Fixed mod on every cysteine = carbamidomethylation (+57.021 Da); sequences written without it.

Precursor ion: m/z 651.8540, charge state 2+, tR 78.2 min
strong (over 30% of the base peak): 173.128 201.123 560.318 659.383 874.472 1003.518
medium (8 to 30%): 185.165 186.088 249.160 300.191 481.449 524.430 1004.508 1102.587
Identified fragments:
ion	m/z
y(5)	560.318
y(6)	659.383
y(8)	874.472
y(9)	1003.518
y(10)	1102.587
b(2)	201.123
b(3)	300.191
a(2)	173.128
Peptide call: SLVESQVGSIQR, strong
Modifications: none; Molecular formula: C54H95N17O20; Precursor mass error: -0.4 ppm; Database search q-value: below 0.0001; Protein match: Probable chemotaxis transducer (PA4520, Q9HVQ2); Protein positions: 470-481; Taxon: Pseudomonas aeruginosa; Observed mass: 1301.693 Da

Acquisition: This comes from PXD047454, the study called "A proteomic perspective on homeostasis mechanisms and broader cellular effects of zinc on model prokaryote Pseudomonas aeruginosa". The sample comes from Pseudomonas aeruginosa PAO1. Conditions of this sample: material: cells; medium: M9 minimal medium; time: 16 h (mid-log phase). Protease: trypsin. Instrument of acquisition: Q Exactive.